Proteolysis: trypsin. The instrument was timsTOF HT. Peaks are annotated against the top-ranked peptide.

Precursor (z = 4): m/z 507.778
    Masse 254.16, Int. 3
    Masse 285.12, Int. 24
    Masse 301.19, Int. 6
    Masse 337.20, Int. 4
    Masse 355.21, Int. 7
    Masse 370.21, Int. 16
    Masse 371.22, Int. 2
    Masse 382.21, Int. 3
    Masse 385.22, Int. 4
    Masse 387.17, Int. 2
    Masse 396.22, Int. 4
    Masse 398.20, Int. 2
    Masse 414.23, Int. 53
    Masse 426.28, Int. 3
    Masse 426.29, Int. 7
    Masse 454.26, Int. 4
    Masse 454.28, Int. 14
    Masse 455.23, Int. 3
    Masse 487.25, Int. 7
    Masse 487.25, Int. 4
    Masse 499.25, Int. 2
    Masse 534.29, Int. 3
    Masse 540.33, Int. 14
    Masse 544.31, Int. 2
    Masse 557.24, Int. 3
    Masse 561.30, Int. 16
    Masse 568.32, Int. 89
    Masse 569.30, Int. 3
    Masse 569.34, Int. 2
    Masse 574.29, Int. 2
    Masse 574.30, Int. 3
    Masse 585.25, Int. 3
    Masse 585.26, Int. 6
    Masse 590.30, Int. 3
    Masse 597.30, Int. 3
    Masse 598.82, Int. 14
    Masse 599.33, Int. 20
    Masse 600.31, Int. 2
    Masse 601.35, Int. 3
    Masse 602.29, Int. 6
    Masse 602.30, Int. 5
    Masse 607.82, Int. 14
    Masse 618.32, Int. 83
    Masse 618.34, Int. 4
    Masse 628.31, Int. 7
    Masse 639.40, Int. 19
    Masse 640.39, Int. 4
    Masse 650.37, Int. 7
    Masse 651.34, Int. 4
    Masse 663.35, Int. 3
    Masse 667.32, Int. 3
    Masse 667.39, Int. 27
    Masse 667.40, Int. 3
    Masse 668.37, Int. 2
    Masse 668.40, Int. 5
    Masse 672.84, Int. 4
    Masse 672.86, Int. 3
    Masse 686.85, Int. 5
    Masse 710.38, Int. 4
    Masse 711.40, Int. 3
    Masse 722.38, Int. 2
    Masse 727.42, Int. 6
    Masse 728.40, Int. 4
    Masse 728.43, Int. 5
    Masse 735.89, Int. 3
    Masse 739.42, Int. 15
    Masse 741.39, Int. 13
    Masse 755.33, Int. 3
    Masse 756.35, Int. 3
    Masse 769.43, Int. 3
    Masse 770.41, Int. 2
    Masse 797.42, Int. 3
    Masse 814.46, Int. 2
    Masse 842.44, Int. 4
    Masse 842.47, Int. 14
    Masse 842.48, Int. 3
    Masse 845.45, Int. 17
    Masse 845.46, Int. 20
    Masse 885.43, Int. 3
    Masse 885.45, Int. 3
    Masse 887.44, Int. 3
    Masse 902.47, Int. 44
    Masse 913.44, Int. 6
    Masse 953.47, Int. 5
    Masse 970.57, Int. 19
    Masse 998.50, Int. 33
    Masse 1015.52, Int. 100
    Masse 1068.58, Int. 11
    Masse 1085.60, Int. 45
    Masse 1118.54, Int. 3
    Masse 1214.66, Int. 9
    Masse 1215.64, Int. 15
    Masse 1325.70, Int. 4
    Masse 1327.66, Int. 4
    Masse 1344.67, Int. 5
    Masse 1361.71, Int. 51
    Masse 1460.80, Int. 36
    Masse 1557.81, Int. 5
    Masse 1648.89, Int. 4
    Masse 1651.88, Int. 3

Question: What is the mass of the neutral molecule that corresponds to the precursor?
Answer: Computed: 2027.083 Da. Method: (m/z − 1.00728) × 4.

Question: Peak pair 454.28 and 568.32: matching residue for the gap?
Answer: Here the gap is 114.04, a match for asparagine (N) with its residue mass of 114.04.

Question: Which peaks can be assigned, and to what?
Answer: 487.25: y4 | 728.43: y6 +KI | 842.47: y7 +N | 970.57: y8 +K | 1085.60: y9 +N[+0.9840] | 1214.66: y10 +E | 607.82: y10 2+ | 1361.71: y11 +F | 1460.80: y12 +V | 254.16: b2 +RP | 355.21: b3 +T | 454.28: b4 +V | 568.32: b5 +N | 667.39: b6 +V | 814.46: b7 +F | 711.40: y6-NH3 | 1068.58: y9-NH3 | 534.29: y9-H2O 2+ | 598.82: y10-H2O 2+ | 1344.67: y11-NH3 | 672.84: y11-NH3 2+ | 722.38: y12-NH3 2+ | 1557.81: y13-NH3 | 337.20: b3-H2O | 650.37: b6-NH3 | 797.42: b7-NH3 | 540.33: a5 | 639.40: a6 | 414.23: int. TVNV | 599.33: y10-H2O 2+ 13C

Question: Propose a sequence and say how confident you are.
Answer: RPTVNVFEN[+0.9840]KNKIENPK
Assignment confidence: 0.95

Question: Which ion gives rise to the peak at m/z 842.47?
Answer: What appears at m/z 842.47 is y7, namely the last 7 residues (NKIENPK), charge 1+.

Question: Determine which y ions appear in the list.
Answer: y4, y6, y7, y8, y9, y10, y11 and y12.

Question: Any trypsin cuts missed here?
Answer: The sequence shows 2: after K10 and K12.